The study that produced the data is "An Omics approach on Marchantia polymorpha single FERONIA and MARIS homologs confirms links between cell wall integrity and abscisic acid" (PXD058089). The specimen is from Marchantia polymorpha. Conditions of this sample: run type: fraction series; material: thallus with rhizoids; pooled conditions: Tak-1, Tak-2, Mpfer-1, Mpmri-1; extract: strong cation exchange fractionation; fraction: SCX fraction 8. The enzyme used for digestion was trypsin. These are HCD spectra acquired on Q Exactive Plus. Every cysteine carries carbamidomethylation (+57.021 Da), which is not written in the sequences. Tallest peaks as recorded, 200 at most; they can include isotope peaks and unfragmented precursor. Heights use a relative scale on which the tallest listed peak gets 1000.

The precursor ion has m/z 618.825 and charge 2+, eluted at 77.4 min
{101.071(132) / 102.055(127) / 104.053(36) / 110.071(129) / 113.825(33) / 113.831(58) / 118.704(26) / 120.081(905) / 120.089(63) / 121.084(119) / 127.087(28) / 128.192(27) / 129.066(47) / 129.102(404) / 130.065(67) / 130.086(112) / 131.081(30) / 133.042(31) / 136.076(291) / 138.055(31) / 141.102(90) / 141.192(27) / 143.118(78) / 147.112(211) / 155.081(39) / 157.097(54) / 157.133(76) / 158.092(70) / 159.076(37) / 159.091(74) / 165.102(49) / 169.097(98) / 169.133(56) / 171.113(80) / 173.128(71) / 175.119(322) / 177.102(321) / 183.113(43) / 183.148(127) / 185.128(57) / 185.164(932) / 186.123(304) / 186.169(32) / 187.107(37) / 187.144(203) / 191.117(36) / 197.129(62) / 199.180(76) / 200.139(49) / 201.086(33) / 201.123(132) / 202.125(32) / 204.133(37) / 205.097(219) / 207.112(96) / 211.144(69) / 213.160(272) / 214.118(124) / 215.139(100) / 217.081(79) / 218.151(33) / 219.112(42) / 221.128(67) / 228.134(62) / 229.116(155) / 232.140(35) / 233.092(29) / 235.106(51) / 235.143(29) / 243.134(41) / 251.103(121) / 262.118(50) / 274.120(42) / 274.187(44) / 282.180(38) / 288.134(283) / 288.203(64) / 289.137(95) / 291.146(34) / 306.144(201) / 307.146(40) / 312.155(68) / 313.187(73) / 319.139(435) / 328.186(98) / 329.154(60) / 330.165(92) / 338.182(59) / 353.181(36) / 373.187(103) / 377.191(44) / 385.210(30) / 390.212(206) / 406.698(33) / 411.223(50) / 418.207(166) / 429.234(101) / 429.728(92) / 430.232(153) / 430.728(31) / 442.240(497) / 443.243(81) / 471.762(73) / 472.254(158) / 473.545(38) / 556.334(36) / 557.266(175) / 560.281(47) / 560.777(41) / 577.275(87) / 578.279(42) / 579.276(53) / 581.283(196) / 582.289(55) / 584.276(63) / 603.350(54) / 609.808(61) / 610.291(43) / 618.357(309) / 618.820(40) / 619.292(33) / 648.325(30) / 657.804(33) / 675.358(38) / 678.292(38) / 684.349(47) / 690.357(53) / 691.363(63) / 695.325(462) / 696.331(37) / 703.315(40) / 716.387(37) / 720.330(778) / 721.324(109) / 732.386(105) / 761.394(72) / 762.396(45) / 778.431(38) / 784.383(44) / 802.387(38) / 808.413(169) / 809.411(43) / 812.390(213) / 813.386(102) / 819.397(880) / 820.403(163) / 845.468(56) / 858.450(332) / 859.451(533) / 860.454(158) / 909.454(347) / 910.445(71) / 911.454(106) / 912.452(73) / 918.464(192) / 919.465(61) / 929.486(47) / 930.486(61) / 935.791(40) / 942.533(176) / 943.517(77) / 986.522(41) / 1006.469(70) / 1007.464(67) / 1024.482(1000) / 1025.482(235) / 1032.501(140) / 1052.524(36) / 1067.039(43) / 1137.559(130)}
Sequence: VLDTLNGWYR
Confidence in the match: 0.99
Modified residues: none | Calculated mass: 1235.6299 Da | Bond coverage: 8 of 9 | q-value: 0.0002 | Precursor neutral mass: 1235.635 Da | Order not shown by the fragments: G7-W8
Annotation:
| m/z | ion |
|---|---|
| 136.076 | imm. Y |
| 158.092 | y1-NH3 |
| 159.091 | imm. W |
| 175.119 | y1 |
| 185.164 | a2 |
| 186.169 | a2 isotope |
| 213.160 | b2 |
| 312.155 | internal-LDT-H2O |
| 328.186 | b3 |
| 330.165 | internal-LDT |
| 338.182 | y2 |
| 411.223 | b4-H2O |
| 429.234 | b4 |
| 560.281 | y9-H2O^2+ |
| 581.283 | y4 |
| 582.289 | y4 isotope |
| 618.820 | precursor^2+ |
| 678.292 | y5-NH3 |
| 695.325 | y5 |
| 696.331 | y5 isotope |
| 808.413 | y6 |
| 809.411 | y6 isotope |
| 909.454 | y7 |
| 1006.469 | y8-H2O |
| 1007.464 | y8-H2O isotope |
| 1024.482 | y8 |
| 1025.482 | y8 isotope |
| 1137.559 | y9 |